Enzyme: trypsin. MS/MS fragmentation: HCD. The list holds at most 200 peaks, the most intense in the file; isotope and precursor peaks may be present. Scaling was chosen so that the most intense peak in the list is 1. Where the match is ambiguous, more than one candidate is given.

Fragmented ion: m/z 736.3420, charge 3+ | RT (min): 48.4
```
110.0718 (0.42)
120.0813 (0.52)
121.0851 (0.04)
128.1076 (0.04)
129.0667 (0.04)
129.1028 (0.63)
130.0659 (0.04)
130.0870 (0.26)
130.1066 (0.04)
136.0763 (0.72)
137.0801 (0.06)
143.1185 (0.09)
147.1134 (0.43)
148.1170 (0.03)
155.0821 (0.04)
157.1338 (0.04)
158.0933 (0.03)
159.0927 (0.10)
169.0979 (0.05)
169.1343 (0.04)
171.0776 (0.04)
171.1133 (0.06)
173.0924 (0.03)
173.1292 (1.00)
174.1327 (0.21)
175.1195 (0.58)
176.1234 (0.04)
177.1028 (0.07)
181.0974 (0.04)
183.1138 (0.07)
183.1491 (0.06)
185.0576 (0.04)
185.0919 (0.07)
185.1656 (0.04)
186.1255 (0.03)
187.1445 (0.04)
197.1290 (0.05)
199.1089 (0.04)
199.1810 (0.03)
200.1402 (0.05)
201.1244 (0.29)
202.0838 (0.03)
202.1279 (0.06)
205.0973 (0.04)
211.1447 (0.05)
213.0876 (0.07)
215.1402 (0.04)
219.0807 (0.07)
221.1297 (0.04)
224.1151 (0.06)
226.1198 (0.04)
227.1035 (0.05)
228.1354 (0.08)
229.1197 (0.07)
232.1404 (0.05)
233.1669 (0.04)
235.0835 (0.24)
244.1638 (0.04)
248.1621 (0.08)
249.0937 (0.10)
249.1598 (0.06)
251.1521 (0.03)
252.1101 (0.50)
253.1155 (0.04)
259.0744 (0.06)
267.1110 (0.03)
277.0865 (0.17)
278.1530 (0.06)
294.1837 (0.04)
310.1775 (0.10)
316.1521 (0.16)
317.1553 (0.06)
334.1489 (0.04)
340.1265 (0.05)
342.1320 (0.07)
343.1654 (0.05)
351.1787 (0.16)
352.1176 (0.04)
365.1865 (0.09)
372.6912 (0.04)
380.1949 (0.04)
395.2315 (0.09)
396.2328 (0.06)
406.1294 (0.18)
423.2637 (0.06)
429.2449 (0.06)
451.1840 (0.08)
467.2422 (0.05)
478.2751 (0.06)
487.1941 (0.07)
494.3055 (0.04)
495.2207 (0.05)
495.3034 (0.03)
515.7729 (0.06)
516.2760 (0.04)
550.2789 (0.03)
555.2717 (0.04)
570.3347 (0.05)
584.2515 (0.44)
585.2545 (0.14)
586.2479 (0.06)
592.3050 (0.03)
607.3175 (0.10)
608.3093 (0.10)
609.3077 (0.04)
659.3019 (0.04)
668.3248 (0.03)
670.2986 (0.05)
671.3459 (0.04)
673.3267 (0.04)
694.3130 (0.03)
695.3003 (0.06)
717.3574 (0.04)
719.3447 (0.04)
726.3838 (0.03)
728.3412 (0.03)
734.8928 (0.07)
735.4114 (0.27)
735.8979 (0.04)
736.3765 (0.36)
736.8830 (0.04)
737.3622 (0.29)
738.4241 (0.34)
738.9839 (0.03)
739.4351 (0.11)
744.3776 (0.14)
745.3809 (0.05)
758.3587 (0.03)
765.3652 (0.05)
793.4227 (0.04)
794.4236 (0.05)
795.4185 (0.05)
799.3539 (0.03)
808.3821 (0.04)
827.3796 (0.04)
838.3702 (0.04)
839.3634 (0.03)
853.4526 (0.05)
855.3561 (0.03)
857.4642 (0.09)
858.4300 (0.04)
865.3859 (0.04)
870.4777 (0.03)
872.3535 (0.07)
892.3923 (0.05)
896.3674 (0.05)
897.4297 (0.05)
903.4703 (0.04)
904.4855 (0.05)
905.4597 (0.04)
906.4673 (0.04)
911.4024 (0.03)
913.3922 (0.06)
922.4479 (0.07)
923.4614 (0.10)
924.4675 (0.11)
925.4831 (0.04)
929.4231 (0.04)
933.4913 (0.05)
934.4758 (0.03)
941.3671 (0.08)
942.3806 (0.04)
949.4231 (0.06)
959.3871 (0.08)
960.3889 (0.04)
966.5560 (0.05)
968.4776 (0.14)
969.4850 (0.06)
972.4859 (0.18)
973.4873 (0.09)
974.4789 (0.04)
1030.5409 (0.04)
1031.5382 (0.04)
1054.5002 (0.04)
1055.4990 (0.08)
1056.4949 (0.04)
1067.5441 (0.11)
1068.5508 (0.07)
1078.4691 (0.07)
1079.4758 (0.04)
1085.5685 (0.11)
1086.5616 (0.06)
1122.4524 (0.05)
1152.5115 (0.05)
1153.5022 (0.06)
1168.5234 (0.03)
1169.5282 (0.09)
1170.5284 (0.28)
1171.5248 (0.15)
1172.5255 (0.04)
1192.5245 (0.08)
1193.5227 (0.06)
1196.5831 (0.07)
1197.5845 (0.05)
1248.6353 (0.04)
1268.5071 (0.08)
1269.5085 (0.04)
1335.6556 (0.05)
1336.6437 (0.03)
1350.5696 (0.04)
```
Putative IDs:
1) NHVGFDSDSYLDLHEISMK - almost certain, 99%
Calculated monoisotopic mass: 2206.0001 Da; Cleavages seen: 15 of 18; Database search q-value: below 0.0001; Observed mass: 2206.004 Da
Marked peaks:
m/z 147.1134: y1
m/z 278.1530: y2
m/z 365.1865: y3
m/z 478.2751: y4
m/z 607.3175: y5
m/z 744.3776: y6
m/z 372.6912: y6^2
m/z 857.4642: y7
m/z 972.4859: y8
m/z 1085.5685: y9
m/z 1248.6353: y10
m/z 1335.6556: y11
m/z 252.1101: b2
m/z 351.1787: b3
m/z 555.2717: b5
m/z 670.2986: b6
m/z 872.3535: b8
m/z 959.3871: b9
m/z 1122.4524: b10
m/z 1350.5696: b12
m/z 865.3859: b15^2
m/z 129.1028: y1-18
m/z 130.0870: y1-17
m/z 1067.5441: y9-18
m/z 235.0835: b2-17
m/z 334.1489: b3-17
m/z 941.3671: b9-18
m/z 224.1151: a2
m/z 380.1949: int LHE
m/z 495.2207: int DLHE
m/z 110.0718: imm(H)
m/z 120.0813: imm(F)
m/z 136.0763: imm(Y)
m/z 121.0851: imm(F) iso1
m/z 130.1066: y1-18 iso1
m/z 137.0801: imm(Y) iso1
m/z 148.1170: y1 iso1
m/z 253.1155: b2 iso1
m/z 745.3809: y6 iso1
m/z 960.3889: b9 iso1
m/z 973.4873: y8 iso1
m/z 1068.5508: y9-18 iso1